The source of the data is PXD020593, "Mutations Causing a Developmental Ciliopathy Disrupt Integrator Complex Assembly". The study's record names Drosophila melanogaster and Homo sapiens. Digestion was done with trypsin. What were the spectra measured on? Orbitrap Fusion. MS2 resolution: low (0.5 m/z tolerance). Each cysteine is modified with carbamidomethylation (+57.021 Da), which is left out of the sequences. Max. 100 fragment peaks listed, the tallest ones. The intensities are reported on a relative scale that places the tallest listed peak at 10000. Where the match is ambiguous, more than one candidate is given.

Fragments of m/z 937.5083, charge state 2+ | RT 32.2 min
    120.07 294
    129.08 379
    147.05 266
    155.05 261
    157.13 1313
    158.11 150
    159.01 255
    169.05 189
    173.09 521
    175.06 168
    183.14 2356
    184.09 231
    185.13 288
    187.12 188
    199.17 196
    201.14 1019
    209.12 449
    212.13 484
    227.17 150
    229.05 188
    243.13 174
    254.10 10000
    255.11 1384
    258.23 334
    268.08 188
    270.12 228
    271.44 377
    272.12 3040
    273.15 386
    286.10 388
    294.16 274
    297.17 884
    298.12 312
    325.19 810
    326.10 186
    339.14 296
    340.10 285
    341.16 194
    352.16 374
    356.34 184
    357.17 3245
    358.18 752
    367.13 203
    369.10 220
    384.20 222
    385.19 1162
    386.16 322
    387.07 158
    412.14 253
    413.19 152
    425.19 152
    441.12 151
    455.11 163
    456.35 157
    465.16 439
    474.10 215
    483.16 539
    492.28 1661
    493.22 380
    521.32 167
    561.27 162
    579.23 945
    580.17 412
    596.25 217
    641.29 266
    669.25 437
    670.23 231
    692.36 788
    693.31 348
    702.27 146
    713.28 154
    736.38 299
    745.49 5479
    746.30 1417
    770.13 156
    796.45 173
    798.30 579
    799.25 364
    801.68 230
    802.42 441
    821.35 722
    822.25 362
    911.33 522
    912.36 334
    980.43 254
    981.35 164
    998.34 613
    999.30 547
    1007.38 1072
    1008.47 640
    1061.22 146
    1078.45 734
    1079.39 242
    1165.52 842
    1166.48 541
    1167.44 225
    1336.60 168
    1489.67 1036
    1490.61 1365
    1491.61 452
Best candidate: VTAIPGGLSAWELSPTFK (99%)
Modifications: none; Calculated monoisotopic mass: 1872.9985 Da; Matched intensity: 62%; Cleavages seen: 13 of 17; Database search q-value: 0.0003; Measured neutral mass: 1873.002 Da; Residues whose order the peaks leave open: V1-T2, P5-G7, P15-T16
Ion assignments: 147.05 [y1], 294.16 [y2], 492.28 [y4], 579.23 [y5], 692.36 [y6], 821.35 [y7], 1007.38 [y8], 1078.45 [y9], 1165.52 [y10], 1489.67 [y14], 745.49 [y14^2], 201.14 [b2], 272.12 [b3], 385.19 [b4], 596.25 [b7], 796.45 [b9], 129.08 [y1-18], 183.14 [b2-18], 254.10 [b3-18], 367.13 [b4-18], 173.09 [a2], 357.17 [a4], 120.07 [imm(F)], 159.01 [imm(W)], 386.16 [b4 M+1], 493.22 [y4 M+1], 580.17 [y5 M+1], 693.31 [y6 M+1], 822.25 [y7 M+1], 1008.47 [y8 M+1], 1079.39 [y9 M+1], 1166.48 [y10 M+1]